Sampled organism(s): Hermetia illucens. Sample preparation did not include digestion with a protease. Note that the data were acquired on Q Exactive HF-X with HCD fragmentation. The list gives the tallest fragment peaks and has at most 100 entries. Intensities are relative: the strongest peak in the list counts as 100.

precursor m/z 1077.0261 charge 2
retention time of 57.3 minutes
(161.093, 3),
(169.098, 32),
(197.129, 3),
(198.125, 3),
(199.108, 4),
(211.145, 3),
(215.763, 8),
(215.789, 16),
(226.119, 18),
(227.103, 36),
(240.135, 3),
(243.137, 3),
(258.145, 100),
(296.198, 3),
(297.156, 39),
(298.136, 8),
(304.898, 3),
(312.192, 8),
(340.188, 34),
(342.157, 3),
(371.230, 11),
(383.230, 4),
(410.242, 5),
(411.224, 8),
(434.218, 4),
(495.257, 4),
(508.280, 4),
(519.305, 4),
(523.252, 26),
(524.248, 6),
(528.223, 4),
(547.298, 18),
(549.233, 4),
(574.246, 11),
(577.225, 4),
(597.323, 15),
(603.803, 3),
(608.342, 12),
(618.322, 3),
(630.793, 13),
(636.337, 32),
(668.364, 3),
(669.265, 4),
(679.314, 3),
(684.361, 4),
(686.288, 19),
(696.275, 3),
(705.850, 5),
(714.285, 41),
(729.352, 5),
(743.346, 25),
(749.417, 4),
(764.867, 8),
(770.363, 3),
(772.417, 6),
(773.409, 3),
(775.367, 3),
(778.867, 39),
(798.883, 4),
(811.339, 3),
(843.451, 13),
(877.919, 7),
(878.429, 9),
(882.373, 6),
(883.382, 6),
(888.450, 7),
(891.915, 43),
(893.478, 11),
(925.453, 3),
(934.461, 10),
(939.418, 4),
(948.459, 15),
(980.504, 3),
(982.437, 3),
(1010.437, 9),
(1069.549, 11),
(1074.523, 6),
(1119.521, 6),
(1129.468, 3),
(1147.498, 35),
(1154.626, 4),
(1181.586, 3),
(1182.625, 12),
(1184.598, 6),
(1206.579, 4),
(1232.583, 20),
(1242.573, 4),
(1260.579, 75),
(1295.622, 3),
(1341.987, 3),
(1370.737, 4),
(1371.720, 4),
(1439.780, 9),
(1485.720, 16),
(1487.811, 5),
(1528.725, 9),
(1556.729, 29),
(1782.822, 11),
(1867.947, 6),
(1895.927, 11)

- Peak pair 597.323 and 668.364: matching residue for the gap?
  The spacing of 71.041 matches alanine (A), whose residue mass is 71.037.

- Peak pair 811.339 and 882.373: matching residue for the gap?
  Gap 71.034: alanine (A), residue mass 71.037.

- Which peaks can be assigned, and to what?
  258.145 → y3
1260.579 → b13
891.915 → b18++
714.285 → b7
778.867 → b16++
297.156 → internal PQA
227.103 → internal PE
1147.498 → b12
340.188 → internal PEI
169.098 → internal PA
636.337 → y13++
1556.729 → b16
523.252 → internal PQAPE
743.346 → b15++
1232.583 → a13
686.288 → a7
226.119 → internal PQ
547.298 → internal PAGAHL
597.323 → y6
948.459 → b19++
630.793 → b13++
371.230 → y4
1895.927 → b19
893.478 → y9
574.246 → b12++
1782.822 → b18
1439.780 → y15
1528.725 → a16
1010.437 → b11
411.224 → internal APEI
883.382 → b9 M+1
882.373 → b9
410.242 → internal LPQA
199.108 → internal PE-CO
434.218 → internal PAGAH
577.225 → b6
1242.573 → b13-H2O
549.233 → a6
508.280 → internal PEIPA
668.364 → y7
342.157 → internal GFH
770.363 → b16-NH3++
211.145 → internal LP
696.275 → b7-H2O
240.135 → y3-H2O
161.093 → y2
198.125 → internal PQ-CO
982.437 → a11
679.314 → b14++
811.339 → b8

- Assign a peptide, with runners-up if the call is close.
  ADADGFHPAGAHLPQAPEIPAA (almost certain, 98%)

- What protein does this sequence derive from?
  Uncharacterized protein (HERILL_LOCUS5467, A0A7R8ULW8), residues 80 to 101.

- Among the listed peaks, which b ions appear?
  b6, b7, b8, b9, b11, b12, b13, b14, b15, b16, b18 and b19.

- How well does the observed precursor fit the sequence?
  The calculated value is m/z 1077.0242, and the resulting error is +1.8 ppm.